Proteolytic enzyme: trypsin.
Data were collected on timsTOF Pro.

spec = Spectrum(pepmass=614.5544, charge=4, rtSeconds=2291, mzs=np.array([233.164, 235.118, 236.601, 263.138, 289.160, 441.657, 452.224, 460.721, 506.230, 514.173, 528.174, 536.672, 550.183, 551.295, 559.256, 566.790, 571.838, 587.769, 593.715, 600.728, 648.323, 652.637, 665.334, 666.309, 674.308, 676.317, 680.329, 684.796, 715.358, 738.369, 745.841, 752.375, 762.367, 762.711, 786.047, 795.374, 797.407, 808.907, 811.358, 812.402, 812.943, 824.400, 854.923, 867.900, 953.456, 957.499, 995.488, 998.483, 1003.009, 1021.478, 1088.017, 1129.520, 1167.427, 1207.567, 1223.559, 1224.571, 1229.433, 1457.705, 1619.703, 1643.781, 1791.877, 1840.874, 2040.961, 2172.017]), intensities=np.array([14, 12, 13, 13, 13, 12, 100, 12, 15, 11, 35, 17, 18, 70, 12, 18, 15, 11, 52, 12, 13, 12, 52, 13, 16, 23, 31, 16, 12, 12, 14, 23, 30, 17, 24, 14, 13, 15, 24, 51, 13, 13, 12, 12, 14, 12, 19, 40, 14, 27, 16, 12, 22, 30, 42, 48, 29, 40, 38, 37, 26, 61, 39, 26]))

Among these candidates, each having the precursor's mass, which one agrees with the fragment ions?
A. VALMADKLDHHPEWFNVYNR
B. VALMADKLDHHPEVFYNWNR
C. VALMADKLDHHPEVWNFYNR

Option A.

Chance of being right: 99%
Annotation: 235.12 -> internal HP, 263.14 -> internal VY, 289.16 -> y2, 452.22 -> y3, 551.30 -> y4, 665.33 -> y5, 762.37 -> y18+++, 786.05 -> y19+++, 795.37 -> y6-NH3, 812.40 -> y6, 957.50 -> b9, 998.48 -> y7, 1207.57 -> y9-NH3, 1224.57 -> y9, 1457.71 -> b13, 1643.78 -> b14, 2040.96 -> y16, 2172.02 -> y17